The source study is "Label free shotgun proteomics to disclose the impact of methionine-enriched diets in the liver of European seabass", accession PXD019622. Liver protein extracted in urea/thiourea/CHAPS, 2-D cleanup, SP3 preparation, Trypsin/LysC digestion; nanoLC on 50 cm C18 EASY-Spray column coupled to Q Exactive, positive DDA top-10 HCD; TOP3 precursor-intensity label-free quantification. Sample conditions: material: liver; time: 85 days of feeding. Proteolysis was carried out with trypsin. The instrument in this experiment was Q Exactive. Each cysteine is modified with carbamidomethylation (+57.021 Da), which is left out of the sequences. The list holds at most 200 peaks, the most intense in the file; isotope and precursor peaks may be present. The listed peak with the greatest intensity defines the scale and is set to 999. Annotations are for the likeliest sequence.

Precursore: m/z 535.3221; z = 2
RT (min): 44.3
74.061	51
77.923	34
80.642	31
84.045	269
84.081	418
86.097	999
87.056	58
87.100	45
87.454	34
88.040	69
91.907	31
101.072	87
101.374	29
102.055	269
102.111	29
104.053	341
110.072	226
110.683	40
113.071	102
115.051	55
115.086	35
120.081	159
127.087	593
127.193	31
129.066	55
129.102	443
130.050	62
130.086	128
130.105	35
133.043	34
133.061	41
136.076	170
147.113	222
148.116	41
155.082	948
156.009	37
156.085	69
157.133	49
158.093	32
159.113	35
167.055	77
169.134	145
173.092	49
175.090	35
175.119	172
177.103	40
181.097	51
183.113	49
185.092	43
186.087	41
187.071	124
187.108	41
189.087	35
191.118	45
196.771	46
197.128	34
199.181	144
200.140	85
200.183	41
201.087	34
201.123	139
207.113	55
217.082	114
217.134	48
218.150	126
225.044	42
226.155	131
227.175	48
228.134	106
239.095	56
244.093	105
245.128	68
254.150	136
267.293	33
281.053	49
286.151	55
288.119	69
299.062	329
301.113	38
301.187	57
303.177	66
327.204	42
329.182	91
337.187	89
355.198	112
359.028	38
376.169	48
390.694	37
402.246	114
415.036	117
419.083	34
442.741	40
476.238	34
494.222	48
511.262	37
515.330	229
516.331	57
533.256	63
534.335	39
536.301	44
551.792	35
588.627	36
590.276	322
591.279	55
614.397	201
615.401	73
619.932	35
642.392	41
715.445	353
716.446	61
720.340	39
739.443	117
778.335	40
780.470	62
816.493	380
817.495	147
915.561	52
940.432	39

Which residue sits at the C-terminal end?
R, arginine.

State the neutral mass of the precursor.
In daltons, 1068.630, from (m/z − 1.00728) × 2.

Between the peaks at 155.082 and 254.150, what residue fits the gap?
The difference is 99.068, which corresponds to valine (V), residue mass 99.068.

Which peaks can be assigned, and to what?
y1 +R at 175.119; y2 +Q at 303.177; y3 +V at 402.246; y4 +I at 515.330; y5 +V at 614.397; y6 +T at 715.445; y7 +T at 816.493; y8 +V at 915.561; b2 +GP at 155.082; b3 +V at 254.150; b4 +T at 355.198; y1-NH3 at 158.093; y2-NH3 at 286.151; b4-H2O at 337.187; a2 at 127.087; a3 at 226.155; a4 at 327.204; immonium T at 74.061; immonium Q-NH3 at 84.045; immonium L/I at 86.097; immonium Q at 101.072; immonium L/I M+1 at 87.100; b2 M+1 at 156.085; y4 M+1 at 516.331; y5 M+1 at 615.401; y6 M+1 at 716.446; y7 M+1 at 817.495

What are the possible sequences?
GPVTTVIVQR
Match confidence: firm, 99%
Close rivals: nothing close

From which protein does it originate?
Translation initiation factor IF-2, mitochondrial (mtif2, A0A8C4H8I5), residues 353 to 362.

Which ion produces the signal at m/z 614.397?
Ion: y5. m/z: 614.397. Corresponds to the last 5 residues (VIVQR), charge 1+.

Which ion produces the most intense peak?
What appears at m/z 86.097 is immonium L/I, namely the immonium ion of leucine or isoleucine.

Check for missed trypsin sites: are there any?
It has none.